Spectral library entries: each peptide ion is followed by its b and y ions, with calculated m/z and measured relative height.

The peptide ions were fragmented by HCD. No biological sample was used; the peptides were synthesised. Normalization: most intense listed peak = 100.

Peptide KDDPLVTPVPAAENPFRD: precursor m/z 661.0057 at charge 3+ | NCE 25
244.129 <1%> (b2)
267.637 <1%> (y4++)
290.146 <1%> (y2)
334.684 <1%> (b6++)
359.156 <1%> (b3)
385.208 <5%> (b7++)
433.735 <6%> (b8++)
437.214 <1%> (y3)
508.743 <100%> (y9++)
531.795 <3%> (b10++)
534.267 <13%> (y4)
567.314 <2%> (b11++)
569.293 <3%> (b5)
602.832 <3%> (b12++)
606.804 <3%> (y11++)
648.310 <8%> (y5)
657.328 <6%> (y12++)
667.354 <2%> (b13++)
668.361 <14%> (b6)
724.375 <1%> (b14++)
769.409 <19%> (b7)
777.353 <7%> (y6)
848.390 <8%> (y7)
866.462 <1%> (b8)
919.427 <6%> (y8)
965.530 <36%> (b9)
1016.480 <39%> (y9)
1133.620 <1%> (b11)
1204.657 <1%> (b12)
1212.601 <1%> (y11)

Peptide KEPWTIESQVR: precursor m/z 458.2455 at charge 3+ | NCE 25
175.119 <11%> (y1)
178.102 <5%> (b3++)
201.627 <1%> (y3++)
245.143 <2%> (y4++)
258.145 <3%> (b2)
271.142 <1%> (b4++)
274.187 <5%> (y2)
309.664 <1%> (y5++)
321.666 <2%> (b5++)
366.206 <4%> (y6++)
378.208 <1%> (b6++)
402.246 <5%> (y3)
416.730 <1%> (y7++)
442.729 <1%> (b7++)
489.278 <48%> (y4)
509.769 <1%> (y8++)
541.277 <8%> (b4)
558.296 <2%> (y9++)
618.321 <100%> (y5)
642.325 <45%> (b5)
731.405 <16%> (y6)
755.409 <9%> (b6)
832.452 <2%> (y7)
884.451 <2%> (b7)

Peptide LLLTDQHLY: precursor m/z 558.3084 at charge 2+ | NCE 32
182.081 <10%> (y1)
227.175 <100%> (b2)
295.165 <5%> (y2)
340.259 <6%> (b3)
388.682 <2%> (y6++)
432.224 <37%> (y3)
441.307 <1%> (b4)
445.224 <5%> (y7++)
560.283 <15%> (y4)
675.310 <23%> (y5)
776.357 <69%> (y6)
821.452 <6%> (b7)
889.441 <99%> (y7)
934.536 <1%> (b8)
1002.525 <19%> (y8)

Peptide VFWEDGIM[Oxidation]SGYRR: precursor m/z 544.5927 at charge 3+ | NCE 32
175.119 <6%> (y1)
247.144 <13%> (b2)
319.672 <1%> (y5++)
393.190 <2%> (y6++)
433.223 <1%> (b3)
449.732 <1%> (y7++)
478.243 <38%> (y8++)
535.756 <22%> (y9++)
551.305 <1%> (y4)
562.266 <1%> (b4)
600.277 <45%> (y10++)
638.337 <1%> (y5)
693.317 <100%> (y11++)
766.851 <22%> (y12++)